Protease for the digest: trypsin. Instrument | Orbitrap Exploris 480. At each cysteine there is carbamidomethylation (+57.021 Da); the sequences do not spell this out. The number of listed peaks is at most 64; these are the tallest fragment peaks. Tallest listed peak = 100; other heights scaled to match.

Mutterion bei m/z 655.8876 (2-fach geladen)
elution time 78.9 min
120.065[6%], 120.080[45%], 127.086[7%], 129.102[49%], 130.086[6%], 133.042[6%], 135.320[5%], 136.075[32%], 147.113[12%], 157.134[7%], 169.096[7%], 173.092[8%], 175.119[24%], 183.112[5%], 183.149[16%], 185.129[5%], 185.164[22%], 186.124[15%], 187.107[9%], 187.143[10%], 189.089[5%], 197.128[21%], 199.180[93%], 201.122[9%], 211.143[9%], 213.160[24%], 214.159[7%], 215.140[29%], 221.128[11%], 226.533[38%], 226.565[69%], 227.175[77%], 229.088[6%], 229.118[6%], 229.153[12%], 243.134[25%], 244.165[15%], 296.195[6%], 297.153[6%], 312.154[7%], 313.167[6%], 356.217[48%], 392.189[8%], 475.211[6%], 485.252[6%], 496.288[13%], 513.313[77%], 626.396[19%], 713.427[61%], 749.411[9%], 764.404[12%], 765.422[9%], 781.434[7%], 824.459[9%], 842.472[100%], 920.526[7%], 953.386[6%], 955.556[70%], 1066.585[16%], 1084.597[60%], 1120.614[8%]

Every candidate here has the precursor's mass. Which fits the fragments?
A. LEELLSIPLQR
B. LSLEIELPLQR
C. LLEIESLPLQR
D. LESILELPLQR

It is C, LLEIESLPLQR. b and y ion matches: 6 for A, 4 for B, 9 for C and 4 for D.

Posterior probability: 99%
Peak labels: y1 = 175.119; int SL-18 = 183.112; int LP-28 = 183.149; a2 = 199.180; int SL = 201.122; int LP = 211.143; int LE-28 = 215.140; b2 = 227.175; int LE = 243.134; b3 = 356.217; y4-17 = 496.288; y4 = 513.313; y5 = 626.396; y6 = 713.427; y7-18 = 824.459; y7 = 842.472; y8 = 955.556; y9-18 = 1066.585; y9 = 1084.597